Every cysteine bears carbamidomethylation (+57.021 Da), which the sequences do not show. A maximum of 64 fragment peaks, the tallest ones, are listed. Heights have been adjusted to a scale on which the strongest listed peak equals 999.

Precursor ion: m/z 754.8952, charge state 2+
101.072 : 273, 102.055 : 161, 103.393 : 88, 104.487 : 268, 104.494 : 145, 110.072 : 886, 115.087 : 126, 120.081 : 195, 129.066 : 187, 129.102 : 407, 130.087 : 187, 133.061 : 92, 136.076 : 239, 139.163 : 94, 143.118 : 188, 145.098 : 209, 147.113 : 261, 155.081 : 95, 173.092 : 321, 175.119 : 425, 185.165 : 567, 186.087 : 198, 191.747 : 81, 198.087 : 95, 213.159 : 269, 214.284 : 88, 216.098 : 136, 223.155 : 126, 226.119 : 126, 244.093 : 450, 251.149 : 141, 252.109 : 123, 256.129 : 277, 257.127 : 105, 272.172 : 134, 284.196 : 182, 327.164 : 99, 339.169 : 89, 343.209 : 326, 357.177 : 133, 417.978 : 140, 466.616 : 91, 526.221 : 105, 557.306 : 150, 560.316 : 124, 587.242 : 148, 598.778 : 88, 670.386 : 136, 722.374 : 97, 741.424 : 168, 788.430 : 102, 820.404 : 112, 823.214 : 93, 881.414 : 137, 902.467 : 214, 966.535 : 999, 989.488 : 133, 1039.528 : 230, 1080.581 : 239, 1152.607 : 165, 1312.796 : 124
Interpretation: TAAGQNPQAIVDAPR
Probability correct: 99%
Modified residues: none
Elemental formula: C63H105N21O22
Monoisotopic mass: 1507.7743 Da
Error: +1.0 ppm
Share of listed intensity explained: 32%
Bond coverage: 9 of 14
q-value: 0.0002
Species: Bordetella bronchiseptica
Order taken from the database: T1-A2, A3-Q5, P7-Q8, V11-D12
Marked peaks:
101.07: imm(Q)
145.10: a2
155.08: b2-H2O
173.09: b2
175.12: y1
226.12: b3-H2O
257.13: int(AGQ)
272.17: y2
284.20: int(AIV)
343.21: y3
526.22: b6-NH3
557.31: y5
670.39: y6
741.42: y7
966.54: y9
1080.58: y10

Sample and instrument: Sampled organism(s): Bordetella bronchiseptica. Recorded for this sample: material: cells; medium: Stainer-Scholte medium. The enzyme used for digestion was trypsin. The peptides were measured on Q Exactive.